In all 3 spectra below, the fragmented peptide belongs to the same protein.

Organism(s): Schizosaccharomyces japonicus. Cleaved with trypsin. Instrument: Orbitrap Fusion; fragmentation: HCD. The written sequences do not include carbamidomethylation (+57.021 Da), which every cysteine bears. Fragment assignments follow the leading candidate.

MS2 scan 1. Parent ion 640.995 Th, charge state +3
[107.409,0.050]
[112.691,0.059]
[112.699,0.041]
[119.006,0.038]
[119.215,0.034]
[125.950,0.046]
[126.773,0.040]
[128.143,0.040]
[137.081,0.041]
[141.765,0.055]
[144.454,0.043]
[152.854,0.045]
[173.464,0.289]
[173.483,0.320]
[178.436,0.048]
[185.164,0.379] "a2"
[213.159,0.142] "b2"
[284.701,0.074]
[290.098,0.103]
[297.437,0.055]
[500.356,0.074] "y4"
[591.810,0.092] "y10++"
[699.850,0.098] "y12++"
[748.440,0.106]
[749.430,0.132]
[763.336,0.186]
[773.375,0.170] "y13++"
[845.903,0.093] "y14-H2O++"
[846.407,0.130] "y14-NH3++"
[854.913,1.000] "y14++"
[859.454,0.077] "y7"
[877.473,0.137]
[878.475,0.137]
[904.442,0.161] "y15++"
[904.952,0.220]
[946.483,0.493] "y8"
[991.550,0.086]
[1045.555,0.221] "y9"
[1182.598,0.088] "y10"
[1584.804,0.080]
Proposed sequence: IVYFDTHVSDEDVLLR
Match probability: 99%
Also possible: none

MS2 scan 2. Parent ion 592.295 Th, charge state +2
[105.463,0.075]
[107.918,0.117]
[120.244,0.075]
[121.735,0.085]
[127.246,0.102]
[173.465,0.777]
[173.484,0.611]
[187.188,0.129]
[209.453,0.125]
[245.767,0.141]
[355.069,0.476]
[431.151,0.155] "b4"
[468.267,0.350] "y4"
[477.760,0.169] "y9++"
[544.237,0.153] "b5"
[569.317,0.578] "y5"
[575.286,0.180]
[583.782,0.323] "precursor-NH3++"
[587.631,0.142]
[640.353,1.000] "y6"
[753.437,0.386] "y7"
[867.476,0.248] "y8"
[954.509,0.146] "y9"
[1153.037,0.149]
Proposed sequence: DNSNLATHVGR
Match probability: 99%
Also possible: none

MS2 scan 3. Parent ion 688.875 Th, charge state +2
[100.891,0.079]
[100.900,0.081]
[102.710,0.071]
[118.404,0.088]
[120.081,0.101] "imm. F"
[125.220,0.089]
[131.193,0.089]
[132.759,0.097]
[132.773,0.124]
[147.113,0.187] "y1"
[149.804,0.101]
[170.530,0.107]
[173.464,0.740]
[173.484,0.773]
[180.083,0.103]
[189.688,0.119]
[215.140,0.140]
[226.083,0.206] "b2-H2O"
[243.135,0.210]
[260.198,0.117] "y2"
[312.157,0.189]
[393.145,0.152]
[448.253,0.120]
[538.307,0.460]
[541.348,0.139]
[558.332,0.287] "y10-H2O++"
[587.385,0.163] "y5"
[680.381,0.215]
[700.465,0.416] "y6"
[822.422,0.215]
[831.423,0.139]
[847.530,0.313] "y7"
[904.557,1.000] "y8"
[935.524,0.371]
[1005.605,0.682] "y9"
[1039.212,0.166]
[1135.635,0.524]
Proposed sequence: ENQTGFLDLVIK
Match probability: 99%
Also possible: none

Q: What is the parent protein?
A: NADH-cytochrome b5 reductase (SJAG_02395, B6K2C7).

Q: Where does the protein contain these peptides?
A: ENQTGFLDLVIK (130-141), IVYFDTHVSDEDVLLR (209-224), DNSNLATHVGR (247-257).

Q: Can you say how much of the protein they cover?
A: 39 of 320 residues, which is 12%.